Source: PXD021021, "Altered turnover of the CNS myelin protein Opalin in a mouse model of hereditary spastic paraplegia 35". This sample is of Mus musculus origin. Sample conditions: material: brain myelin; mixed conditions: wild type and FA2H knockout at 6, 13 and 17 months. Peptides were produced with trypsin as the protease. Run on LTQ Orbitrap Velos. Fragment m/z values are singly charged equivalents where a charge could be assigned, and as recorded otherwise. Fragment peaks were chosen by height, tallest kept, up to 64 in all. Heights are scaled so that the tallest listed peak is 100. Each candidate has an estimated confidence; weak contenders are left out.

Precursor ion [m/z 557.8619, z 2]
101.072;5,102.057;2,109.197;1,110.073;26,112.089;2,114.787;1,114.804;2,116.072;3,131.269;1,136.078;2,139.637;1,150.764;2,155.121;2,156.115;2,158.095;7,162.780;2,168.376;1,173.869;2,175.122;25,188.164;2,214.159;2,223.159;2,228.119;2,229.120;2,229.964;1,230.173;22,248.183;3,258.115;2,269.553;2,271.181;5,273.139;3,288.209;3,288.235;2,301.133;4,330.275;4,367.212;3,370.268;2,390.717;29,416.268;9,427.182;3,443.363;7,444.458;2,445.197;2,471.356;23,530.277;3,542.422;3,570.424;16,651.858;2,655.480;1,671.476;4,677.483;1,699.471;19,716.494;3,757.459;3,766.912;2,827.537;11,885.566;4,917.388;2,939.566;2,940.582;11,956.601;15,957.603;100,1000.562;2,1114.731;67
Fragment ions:
101.072	immonium Q
102.057	immonium E
112.089	immonium R-NH3
158.095	y1-NH3
175.122	y1
230.173	cleaved tag
271.181	y2-NH3
288.209	y2
330.275	a1
416.268	y3
443.363	a2
471.356	b2
570.424	b3
671.476	a4
699.471	b4
827.537	b5
1114.731	prec
First choice: K[+229.1629]LVEQLR (85%) / something else (15%)
Mods: a TMT 6/10/11-plex tag on K1 | Calculated monoisotopic mass: 1113.7073 Da | Mass error: +1.8 ppm | Share of listed intensity explained: 46% | Protein match: Guanine nucleotide-binding protein G(I)/G(S)/G(O) subunit gamma-7 (Gng7, Q61016) | Species: Mus musculus | Measured neutral mass: 1113.709 Da